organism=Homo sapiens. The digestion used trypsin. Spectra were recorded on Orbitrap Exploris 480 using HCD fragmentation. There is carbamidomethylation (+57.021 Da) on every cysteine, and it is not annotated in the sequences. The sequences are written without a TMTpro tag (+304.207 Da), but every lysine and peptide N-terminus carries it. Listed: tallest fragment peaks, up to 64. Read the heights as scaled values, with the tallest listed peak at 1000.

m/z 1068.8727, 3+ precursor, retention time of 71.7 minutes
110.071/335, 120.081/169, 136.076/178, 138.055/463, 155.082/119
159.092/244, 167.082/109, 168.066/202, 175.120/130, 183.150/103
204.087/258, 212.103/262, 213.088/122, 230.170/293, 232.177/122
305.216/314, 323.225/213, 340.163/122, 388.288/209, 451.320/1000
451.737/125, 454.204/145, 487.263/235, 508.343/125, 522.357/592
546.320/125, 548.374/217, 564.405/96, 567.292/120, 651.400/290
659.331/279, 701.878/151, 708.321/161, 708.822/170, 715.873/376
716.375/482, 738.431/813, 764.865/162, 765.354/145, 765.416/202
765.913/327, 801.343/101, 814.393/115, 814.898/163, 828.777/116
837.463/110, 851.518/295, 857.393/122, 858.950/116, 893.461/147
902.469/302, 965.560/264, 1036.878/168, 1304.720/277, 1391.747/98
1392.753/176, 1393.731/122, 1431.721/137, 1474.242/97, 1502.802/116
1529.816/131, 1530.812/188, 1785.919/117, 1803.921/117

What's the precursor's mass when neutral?
The m/z less the proton mass (1.00728), all multiplied by 3, is 3203.596 Da.

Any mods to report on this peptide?
Yes, as follows: phosphorylation on S1.

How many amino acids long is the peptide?
The peptide has 22 residues.

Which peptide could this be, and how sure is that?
{"S[Phospho]QERDNLGMLVWSPNQNLSEAK": 0.99}

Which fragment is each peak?
immonium W 159.092
int PN 212.103
whole tag 305.216
int PNQ 340.163
y1 451.320
b5-H3PO4^2 451.737
int PNQN 454.204
y2 522.357
int PNQNL 567.292
y3 651.400
b9-H3PO4^2 659.331
b9^2 708.321
b9^2 M+1 708.822
b10-H3PO4^2 715.873
b10-H3PO4^2 M+1 716.375
y4 738.431
b10^2 764.865
b11-H3PO4^2 765.416
b11-H3PO4^2 M+1 765.913
b11^2 814.393
b11^2 M+1 814.898
y5 851.518
b5-H3PO4 902.469
y6 965.560
y9 1304.720
y10 1391.747
b11-H3PO4 1529.816
b11-H3PO4 M+1 1530.812

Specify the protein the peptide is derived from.
REST corepressor 1 (RCOR1, Q9UKL0), residues 127 to 148.

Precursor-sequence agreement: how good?
By calculation the m/z is 1068.8717, which means an error of +1.0 ppm.

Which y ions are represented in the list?
y1, y2, y3, y4, y5, y6, y9 and y10.

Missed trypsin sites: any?
Count: 1. Location: after R4.